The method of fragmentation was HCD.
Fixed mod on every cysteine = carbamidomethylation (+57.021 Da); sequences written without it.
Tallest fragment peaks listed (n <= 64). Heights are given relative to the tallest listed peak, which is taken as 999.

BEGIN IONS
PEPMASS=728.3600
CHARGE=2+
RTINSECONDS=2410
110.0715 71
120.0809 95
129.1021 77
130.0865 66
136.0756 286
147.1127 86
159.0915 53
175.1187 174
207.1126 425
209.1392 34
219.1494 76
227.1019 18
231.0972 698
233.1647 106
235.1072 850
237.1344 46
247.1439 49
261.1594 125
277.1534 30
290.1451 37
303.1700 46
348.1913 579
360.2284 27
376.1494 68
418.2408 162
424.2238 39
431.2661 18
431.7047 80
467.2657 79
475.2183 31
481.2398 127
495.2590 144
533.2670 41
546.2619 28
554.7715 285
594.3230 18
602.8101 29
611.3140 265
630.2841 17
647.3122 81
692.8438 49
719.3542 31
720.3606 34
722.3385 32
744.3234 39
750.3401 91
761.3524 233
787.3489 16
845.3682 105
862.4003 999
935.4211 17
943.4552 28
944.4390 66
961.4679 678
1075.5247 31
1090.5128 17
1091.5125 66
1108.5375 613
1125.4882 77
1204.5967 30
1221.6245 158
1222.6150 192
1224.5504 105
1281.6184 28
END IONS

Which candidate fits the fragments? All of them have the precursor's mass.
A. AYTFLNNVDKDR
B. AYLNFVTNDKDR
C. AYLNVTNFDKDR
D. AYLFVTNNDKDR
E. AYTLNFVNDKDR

D: AYLFVTNNDKDR.

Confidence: strong
Ions assigned: y1 (175.1187), y2 (290.1451), y3 (418.2408), y4 (533.2670), y5 (647.3122), y6 (761.3524), y7 (862.4003), y7++ (431.7047), y8 (961.4679), y8++ (481.2398), y9 (1108.5375), y9++ (554.7715), y10 (1221.6245), y10++ (611.3140), y11++ (692.8438), b2 (235.1072), b3 (348.1913), b4 (495.2590), b5 (594.3230), b11 (1281.6184), y5-NH3 (630.2841), y6-NH3 (744.3234), y7-NH3 (845.3682), y8-H2O (943.4552), y8-NH3 (944.4390), y9-NH3 (1091.5125), y9-NH3++ (546.2619), y10-NH3 (1204.5967), a2 (207.1126), a4 (467.2657), prec-H2O++ (719.3542), int(FV-CO) (219.1494), int(LF-CO) (233.1647), int(FV) (247.1439), int(LF) (261.1594), int(YL) (277.1534), int(LFV) (360.2284), int(YLF) (424.2238), immonium F (120.0809), immonium Y (136.0756)